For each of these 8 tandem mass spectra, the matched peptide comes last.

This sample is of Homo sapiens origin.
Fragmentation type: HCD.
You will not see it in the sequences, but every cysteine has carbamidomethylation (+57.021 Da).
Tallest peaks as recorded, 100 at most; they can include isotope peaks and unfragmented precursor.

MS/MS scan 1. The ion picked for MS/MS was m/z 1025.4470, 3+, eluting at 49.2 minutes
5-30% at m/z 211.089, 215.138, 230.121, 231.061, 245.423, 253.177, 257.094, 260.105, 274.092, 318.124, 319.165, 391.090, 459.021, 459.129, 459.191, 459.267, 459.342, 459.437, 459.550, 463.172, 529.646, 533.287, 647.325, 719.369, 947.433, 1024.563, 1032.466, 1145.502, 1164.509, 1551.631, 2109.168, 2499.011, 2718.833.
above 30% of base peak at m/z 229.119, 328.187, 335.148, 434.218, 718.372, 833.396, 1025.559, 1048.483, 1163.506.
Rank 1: EVLYRGSWGTVCDDSWDTNDANVVCR (probable, 90%)
Error: -3.3 ppm
Ions assigned: 229.12 b2; 230.12 b2 M+1; 231.06 int. DD; 260.11 int. VC; 318.12 y2-NH3; 335.15 y2; 391.09 int. CDD; 434.22 y3; 533.29 y4; 647.33 y5; 718.37 y6; 833.40 y7; 947.43 y8; 1048.48 y9; 1145.50 y10-H2O; 1163.51 y10; 1164.51 y10 M+1; 1551.63 y13

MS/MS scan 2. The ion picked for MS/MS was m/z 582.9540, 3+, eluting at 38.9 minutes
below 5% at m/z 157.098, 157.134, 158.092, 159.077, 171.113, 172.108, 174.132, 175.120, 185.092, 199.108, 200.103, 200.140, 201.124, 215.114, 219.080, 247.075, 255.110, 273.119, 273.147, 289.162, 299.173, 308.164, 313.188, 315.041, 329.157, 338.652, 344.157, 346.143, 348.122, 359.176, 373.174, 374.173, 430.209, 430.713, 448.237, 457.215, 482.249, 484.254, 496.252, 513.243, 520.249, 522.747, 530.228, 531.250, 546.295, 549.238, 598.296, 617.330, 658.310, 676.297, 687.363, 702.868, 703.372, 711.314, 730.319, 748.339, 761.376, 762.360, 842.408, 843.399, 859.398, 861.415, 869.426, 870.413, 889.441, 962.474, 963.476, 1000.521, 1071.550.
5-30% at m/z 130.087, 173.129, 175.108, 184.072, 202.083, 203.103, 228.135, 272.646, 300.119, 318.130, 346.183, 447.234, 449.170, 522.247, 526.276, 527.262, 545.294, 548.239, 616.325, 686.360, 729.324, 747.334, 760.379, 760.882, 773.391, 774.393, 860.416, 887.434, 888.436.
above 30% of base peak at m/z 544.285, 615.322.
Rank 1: TTDMVQAINSAAPTGGGR (secure, 99%)
Error: +2.0 ppm
Ions assigned: 158.09 y1-NH3; 159.08 int. SA; 171.11 int. PT-CO; 172.11 int. QA-CO; 175.11 a2; 175.12 y1; 184.07 int. NS-H2O; 185.09 b2-H2O; 199.11 int. PT; 200.10 int. QA; 200.14 int. VQ-CO; 202.08 int. NS; 203.10 b2; 215.11 y2-NH3; 219.08 int. DM-CO; 228.14 int. VQ; 247.08 int. DM; 255.11 int. NSA-H2O; 272.65 y6^2; 273.12 int. NSA; 273.15 y6^2 M+1; 289.16 y3; 299.17 int. VQA; 300.12 b3-H2O; 308.16 y7^2; 313.19 int. QAI; 318.13 b3; 329.16 y4-NH3; 344.16 int. NSAA; 346.14 int. DMV; 346.18 y4; 348.12 int. TDM; 359.18 int. MVQ; 430.21 y5-NH3; 447.23 y5; 448.24 y5 M+1; 449.17 b4; 526.28 y6-H2O; 527.26 y6-NH3; 530.23 b5-H2O; 544.29 y6; 545.29 y6 M+1; 546.30 y6 M+2; 548.24 b5; 549.24 b5 M+1; 598.30 y7-NH3; 615.32 y7; 616.33 y7 M+1; 617.33 y7 M+2; 676.30 b6; 686.36 y8; 687.36 y8 M+1; 729.32 b7-H2O; 747.33 b7; 748.34 b7 M+1; 773.39 y9; 774.39 y9 M+1; 842.41 b8-H2O; 843.40 b8-NH3; 860.42 b8; 861.42 b8 M+1; 869.43 y10-H2O; 870.41 y10-NH3; 887.43 y10; 888.44 y10 M+1; 889.44 y10 M+2; 1000.52 y11; 1071.55 y12

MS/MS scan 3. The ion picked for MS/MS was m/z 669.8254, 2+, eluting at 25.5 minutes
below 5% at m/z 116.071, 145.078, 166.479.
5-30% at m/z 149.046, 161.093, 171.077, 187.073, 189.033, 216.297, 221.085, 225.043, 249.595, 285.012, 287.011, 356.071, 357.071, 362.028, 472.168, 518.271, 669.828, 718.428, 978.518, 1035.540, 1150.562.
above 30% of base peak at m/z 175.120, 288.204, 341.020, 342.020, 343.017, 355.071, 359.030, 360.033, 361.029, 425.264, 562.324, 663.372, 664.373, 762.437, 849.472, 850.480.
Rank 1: TSDGESVTHHIR (secure, 99%)
Error: +2.9 ppm
Ions assigned: 161.09 a2; 171.08 b2-H2O; 175.12 y1; 187.07 int. GE; 288.20 y2; 425.26 y3; 472.17 b5-H2O; 518.27 y9^2; 562.32 y4; 663.37 y5; 664.37 y5 M+1; 669.83 prec^2; 762.44 y6; 849.47 y7; 850.48 y7 M+1; 978.52 y8; 1035.54 y9; 1150.56 y10

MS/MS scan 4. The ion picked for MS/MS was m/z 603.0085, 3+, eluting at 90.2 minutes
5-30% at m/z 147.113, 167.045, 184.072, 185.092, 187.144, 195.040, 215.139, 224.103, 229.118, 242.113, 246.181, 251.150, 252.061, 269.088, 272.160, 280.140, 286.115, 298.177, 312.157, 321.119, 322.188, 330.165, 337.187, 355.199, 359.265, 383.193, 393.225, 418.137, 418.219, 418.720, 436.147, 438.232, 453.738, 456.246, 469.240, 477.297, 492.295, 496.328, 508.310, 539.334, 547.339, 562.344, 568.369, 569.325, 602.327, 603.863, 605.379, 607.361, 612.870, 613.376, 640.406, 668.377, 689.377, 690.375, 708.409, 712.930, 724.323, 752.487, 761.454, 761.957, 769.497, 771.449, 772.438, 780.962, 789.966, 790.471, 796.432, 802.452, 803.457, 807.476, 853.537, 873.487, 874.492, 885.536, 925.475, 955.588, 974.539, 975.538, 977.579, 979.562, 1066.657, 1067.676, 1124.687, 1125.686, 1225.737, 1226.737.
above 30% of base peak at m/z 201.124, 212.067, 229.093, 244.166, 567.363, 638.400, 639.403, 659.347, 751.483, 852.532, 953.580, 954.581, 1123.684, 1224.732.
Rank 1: NNGPSLTGLTTIAAHLVK (secure, 99%)
Error: +2.1 ppm
Ions assigned: 147.11 y1; 185.09 int. PS; 187.14 int. LT-CO; 201.12 int. SL; 212.07 b2-NH3; 215.14 int. LT; 224.10 int. GPS-H2O; 229.09 b2; 242.11 int. GPS; 246.18 y2; 251.15 int. HL; 269.09 b3-NH3; 272.16 int. LTG; 280.14 int. AAH; 286.12 b3; 298.18 int. PSL; 322.19 int. AHL; 355.20 int. GPSL; 359.27 y3; 393.23 int. IAAH; 456.25 int. PSLTG; 477.30 y9^2; 496.33 y4; 562.34 y11^2; 567.36 y5; 568.37 y5 M+1; 612.87 y12^2; 613.38 y12^2 M+1; 638.40 y6; 639.40 y6 M+1; 640.41 y6 M+2; 712.93 y14^2; 724.32 b8-NH3; 751.48 y7; 752.49 y7 M+1; 761.45 y15^2; 761.96 y15^2 M+1; 780.96 y16-H2O^2; 789.97 y16^2; 790.47 y16^2 M+1; 852.53 y8; 853.54 y8 M+1; 953.58 y9; 954.58 y9 M+1; 955.59 y9 M+2; 1066.66 y10; 1123.68 y11; 1124.69 y11 M+1; 1125.69 y11 M+2; 1224.73 y12; 1225.74 y12 M+1; 1226.74 y12 M+2

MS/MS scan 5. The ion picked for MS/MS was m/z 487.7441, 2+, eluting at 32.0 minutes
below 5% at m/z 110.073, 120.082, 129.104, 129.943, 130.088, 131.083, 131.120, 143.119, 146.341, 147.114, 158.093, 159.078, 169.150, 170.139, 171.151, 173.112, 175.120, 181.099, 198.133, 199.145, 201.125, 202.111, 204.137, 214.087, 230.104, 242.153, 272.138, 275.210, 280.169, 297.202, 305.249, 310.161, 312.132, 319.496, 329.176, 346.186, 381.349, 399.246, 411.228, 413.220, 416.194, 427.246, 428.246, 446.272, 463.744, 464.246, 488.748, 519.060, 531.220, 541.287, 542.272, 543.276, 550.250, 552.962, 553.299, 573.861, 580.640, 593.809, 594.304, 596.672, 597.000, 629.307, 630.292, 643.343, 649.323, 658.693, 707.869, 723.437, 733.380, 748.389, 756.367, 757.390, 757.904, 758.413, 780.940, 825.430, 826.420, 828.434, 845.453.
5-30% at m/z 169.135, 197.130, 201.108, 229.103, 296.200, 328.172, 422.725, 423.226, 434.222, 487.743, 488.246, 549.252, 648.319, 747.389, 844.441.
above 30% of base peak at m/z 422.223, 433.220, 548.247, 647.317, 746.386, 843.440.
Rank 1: MPVVDSGNR (secure, 99%)
Error: +8.7 ppm
Ions assigned: 158.09 y1-NH3; 169.14 int. PV-CO; 170.14 int. PV-CO M+1; 171.15 int. VV-CO; 175.12 y1; 197.13 int. PV; 198.13 int. PV M+1; 199.15 int. VV; 201.11 a2; 202.11 a2 M+1; 229.10 b2; 230.10 b2 M+1; 272.14 y2-NH3; 296.20 int. PVV; 297.20 int. PVV M+1; 310.16 b3-H2O; 328.17 b3; 329.18 b3 M+1; 346.19 y3; 399.25 a4; 411.23 int. PVVD; 413.22 y8-H2O^2; 416.19 y4-NH3; 422.22 y8^2; 422.73 y8^2 M+1; 423.23 y8^2 M+2; 427.25 b4; 428.25 b4 M+1; 433.22 y4; 434.22 y4 M+1; 487.74 prec^2; 488.25 prec^2 M+1; 488.75 prec^2 M+2; 531.22 y5-NH3; 542.27 b5; 543.28 b5 M+1; 548.25 y5; 549.25 y5 M+1; 629.31 b6; 630.29 y6-NH3; 647.32 y6; 648.32 y6 M+1; 649.32 y6 M+2; 746.39 y7; 747.39 y7 M+1; 748.39 y7 M+2; 825.43 y8-H2O; 826.42 y8-NH3; 843.44 y8; 844.44 y8 M+1

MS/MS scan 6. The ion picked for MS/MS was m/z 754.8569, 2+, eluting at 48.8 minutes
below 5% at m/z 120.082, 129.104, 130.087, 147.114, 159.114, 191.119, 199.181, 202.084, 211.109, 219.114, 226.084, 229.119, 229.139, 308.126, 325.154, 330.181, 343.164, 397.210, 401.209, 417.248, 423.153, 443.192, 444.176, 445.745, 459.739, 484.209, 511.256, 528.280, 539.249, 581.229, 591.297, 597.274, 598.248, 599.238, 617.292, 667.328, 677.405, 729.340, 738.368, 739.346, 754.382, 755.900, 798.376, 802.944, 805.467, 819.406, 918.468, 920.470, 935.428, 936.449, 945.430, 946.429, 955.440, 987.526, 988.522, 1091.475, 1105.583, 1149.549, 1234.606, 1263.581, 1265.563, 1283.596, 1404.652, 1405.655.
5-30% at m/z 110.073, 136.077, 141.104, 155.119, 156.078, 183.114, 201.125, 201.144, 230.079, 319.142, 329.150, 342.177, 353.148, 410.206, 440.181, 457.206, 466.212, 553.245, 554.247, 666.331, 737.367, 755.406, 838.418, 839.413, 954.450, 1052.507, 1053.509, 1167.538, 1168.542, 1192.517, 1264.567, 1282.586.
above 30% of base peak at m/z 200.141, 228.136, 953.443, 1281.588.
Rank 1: NINDVDTALSFYH (secure, 99%)
Error: +3.3 ppm
Ions assigned: 110.07 Imm-H; 120.08 Imm-F; 136.08 Imm-Y; 156.08 y1; 183.11 int. LS-H2O; 200.14 a2; 201.13 int. LS; 201.14 a2 M+1; 202.08 int. ND-CO; 211.11 b2-NH3; 228.14 b2; 229.14 b2 M+1; 230.08 int. ND; 319.14 y2; 325.15 b3-NH3; 329.15 int. NDV; 342.18 b3; 343.16 int. IND; 440.18 b4-NH3; 444.18 int. NDVD; 457.21 b4; 466.21 y3; 511.26 int. LSFY; 539.25 b5-NH3; 553.25 y4; 554.25 y4 M+1; 666.33 y5; 667.33 y5 M+1; 737.37 y6; 738.37 y6 M+1; 838.42 y7; 935.43 y8-H2O; 953.44 y8; 954.45 y8 M+1; 1052.51 y9; 1053.51 y9 M+1; 1167.54 y10; 1168.54 y10 M+1; 1263.58 y11-H2O; 1264.57 y11-NH3; 1265.56 y11-NH3 M+1; 1281.59 y11; 1282.59 y11 M+1; 1283.60 y11 M+2

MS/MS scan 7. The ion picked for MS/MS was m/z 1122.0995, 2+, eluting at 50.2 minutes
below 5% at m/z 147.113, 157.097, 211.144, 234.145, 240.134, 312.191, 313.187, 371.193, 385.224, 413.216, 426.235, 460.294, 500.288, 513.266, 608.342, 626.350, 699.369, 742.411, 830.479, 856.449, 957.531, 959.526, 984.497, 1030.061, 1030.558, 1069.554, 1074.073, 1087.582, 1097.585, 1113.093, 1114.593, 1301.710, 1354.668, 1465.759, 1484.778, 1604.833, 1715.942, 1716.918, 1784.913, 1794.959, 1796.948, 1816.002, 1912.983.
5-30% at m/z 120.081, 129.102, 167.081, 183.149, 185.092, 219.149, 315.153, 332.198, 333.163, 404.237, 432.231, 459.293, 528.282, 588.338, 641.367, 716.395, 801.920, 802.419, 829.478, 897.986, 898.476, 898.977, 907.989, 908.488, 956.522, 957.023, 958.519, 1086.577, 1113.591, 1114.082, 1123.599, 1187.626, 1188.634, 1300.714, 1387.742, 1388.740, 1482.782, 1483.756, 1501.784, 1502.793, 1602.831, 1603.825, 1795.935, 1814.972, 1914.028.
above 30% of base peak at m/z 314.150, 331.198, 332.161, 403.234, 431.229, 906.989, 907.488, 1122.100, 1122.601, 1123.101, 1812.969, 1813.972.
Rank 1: PSFVPITNSLTQELQEKPSK (secure, 99%)
Error: -0.0 ppm
Ions assigned: 120.08 Imm-F; 129.10 y1-H2O; 147.11 y1; 157.10 a2; 167.08 b2-H2O; 183.15 int. PI-CO; 185.09 b2; 211.14 int. PI; 234.15 y2; 312.19 int. PIT; 313.19 y3-H2O; 314.15 b3-H2O; 315.15 b3-H2O M+1; 331.20 y3; 332.16 b3; 332.20 y3 M+1; 333.16 b3 M+1; 371.19 int. QEL; 403.23 a4; 404.24 a4 M+1; 413.22 b4-H2O; 426.24 int. PITN; 431.23 b4; 432.23 b4 M+1; 459.29 y4; 460.29 y4 M+1; 500.29 a5; 513.27 int. PITNS; 528.28 b5; 588.34 y5; 626.35 int. PITNSL; 641.37 b6; 699.37 y6-NH3; 716.40 y6; 742.41 b7; 801.92 y14^2; 802.42 y14^2 M+1; 829.48 y7; 830.48 y7 M+1; 856.45 b8; 897.99 y16-H2O^2; 898.48 y16-NH3^2; 898.98 y16-NH3^2 M+1; 906.99 y16^2; 907.49 y16^2 M+1; 907.99 y16^2 M+2; 908.49 y16^2 M+3; 956.52 y17^2; 957.02 y17^2 M+1; 957.53 y17^2 M+2; 958.52 y8; 959.53 y8 M+1; 1030.06 y18^2; 1030.56 y18^2 M+1; 1069.55 y9-NH3; 1086.58 y9; 1087.58 y9 M+1; 1113.09 prec-H2O^2; 1113.59 prec-NH3^2; 1122.10 prec^2; 1122.60 prec^2 M+1; 1123.10 prec^2 M+2; 1123.60 prec^2 M+3; 1187.63 y10; 1188.63 y10 M+1; 1300.71 y11; 1301.71 y11 M+1; 1387.74 y12; 1388.74 y12 M+1; 1501.78 y13; 1502.79 y13 M+1; 1602.83 y14; 1603.83 y14 M+1; 1604.83 y14 M+2; 1784.91 b16; 1794.96 y16-H2O; 1795.94 y16-NH3; 1796.95 y16-NH3 M+1; 1812.97 y16; 1813.97 y16 M+1; 1814.97 y16 M+2

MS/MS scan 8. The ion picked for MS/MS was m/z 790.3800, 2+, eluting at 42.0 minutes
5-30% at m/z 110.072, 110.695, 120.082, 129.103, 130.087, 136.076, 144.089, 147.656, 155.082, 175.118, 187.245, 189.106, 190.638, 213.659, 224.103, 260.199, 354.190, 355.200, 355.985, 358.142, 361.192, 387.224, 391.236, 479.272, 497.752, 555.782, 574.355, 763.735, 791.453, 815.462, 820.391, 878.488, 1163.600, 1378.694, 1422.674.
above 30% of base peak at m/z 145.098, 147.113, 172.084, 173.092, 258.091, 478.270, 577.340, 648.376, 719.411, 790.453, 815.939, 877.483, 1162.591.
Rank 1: [+43.0058]-TCIGNNSAAAVSMLK (secure, 99%)
Error: -2.5 ppm
Ions assigned: 129.10 y1-H2O; 130.09 y1-NH3; 147.11 y1; 260.20 y2; 391.24 y3; 478.27 y4; 479.27 y4 M+1; 577.34 y5; 648.38 y6; 719.41 y7; 877.48 y9; 878.49 y9 M+1; 1162.59 y12; 1163.60 y12 M+1